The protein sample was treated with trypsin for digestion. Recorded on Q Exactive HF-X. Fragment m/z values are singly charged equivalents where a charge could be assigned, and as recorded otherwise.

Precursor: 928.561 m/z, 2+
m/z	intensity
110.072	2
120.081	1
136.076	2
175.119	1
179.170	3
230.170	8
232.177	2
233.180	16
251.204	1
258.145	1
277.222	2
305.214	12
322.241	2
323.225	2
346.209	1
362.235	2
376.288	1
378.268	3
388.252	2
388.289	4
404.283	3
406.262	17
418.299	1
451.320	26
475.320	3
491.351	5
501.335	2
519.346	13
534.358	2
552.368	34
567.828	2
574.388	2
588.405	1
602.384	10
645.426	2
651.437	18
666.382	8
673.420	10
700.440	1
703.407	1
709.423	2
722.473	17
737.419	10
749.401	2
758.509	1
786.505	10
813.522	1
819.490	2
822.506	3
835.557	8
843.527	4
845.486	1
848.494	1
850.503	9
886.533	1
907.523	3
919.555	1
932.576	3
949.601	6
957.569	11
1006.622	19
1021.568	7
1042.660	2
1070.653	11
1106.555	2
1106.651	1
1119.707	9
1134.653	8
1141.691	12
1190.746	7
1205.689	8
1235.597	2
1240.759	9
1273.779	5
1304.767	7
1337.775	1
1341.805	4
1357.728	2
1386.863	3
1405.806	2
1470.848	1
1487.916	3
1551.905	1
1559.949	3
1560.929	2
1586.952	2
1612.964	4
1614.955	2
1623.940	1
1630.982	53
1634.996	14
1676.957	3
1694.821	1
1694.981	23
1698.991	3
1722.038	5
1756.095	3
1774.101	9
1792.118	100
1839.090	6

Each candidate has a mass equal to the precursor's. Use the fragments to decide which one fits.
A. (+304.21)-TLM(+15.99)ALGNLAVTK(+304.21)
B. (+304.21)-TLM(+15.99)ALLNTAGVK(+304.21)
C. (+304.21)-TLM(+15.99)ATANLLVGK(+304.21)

Answer: A, (+304.21)-TLM(+15.99)ALGNLAVTK(+304.21). Number of matched b and y ions: 21 for A, 11 for B and 9 for C.

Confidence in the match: very strong
Annotated peaks: y1 +K(+304.21) 451.320 | y2 +T 552.368 | y3 +V 651.437 | y4 +A 722.473 | y5 +L 835.557 | y6 +N 949.601 | y7 +G 1006.622 | y8 +L 1119.707 | y9 +A 1190.746 | y10 +M(+15.99) 1337.775 | b1 +(+304.21)-T 406.262 | b2 +L 519.346 | b3 +M(+15.99) 666.382 | b4 +A 737.419 | b5 +L 850.503 | b6 +G 907.523 | b7 +N 1021.568 | b8 +L 1134.653 | b9 +A 1205.689 | b10 +V 1304.767 | b11 +T 1405.806 | y2-H2O 534.358 | y6-NH3 932.576 | y10-CH4SO 1273.779 | y11-CH4SO 1386.863 | b2-H2O 501.335 | b3-CH4SO 602.384 | b4-CH4SO 673.420 | b5-CH4SO 786.505 | b6-CH4SO 843.527 | b7-CH4SO 957.569 | b8-CH4SO 1070.653 | b9-CH4SO 1141.691 | b10-CH4SO 1240.759 | b11-CH4SO 1341.805 | a1 378.268 | a2 491.351 | a4 709.423 | a5 822.506 | a8 1106.651 | precursor-H2O++ 919.555 | tag ion 305.214